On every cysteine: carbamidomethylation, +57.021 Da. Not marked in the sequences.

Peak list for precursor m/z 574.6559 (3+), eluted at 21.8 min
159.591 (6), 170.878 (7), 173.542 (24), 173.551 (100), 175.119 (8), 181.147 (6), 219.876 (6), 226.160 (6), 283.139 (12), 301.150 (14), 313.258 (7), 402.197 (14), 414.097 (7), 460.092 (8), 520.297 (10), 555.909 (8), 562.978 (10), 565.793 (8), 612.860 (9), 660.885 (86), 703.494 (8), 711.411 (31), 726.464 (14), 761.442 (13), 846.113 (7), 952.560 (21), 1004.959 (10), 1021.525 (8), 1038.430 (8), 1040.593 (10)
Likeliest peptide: NSVTPLASPEPTKKPR
Assignment confidence: 90%
Mods: none
Theoretical neutral mass: 1720.9472 Da
Error: -0.8 ppm
Share of listed intensity explained: 43%
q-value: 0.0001
Protein match: 6-phosphofructo-2-kinase/fructose-2, 6-biphosphatase 3 splice variant 2 (Pfkfb3, A7UAK5)
Taxon: Mus musculus
Precursor neutral mass: 1720.946 Da
Stretches of unproven order: N1-V3, P5-A7, P9-E10, P11-P15
Explained peaks:
175.119,y1
726.464,y6
952.560,y8
520.297,y9 2+
660.885,y12 2+
711.411,y13 2+
301.150,b3
402.197,b4
283.139,b3-H2O

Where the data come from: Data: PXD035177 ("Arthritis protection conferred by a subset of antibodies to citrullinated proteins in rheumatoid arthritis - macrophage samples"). This sample is of Mus musculus origin. Conditions of this sample: material: macrophage protein extract; treatment: LPS stimulation overnight; dose: 500 ng/ml LPS; extract: immunoprecipitation with biotinylated monoclonal antibody. The digesting enzyme was trypsin. The mass spectrometer used was Orbitrap Fusion Lumos, with HCD as the fragmentation method.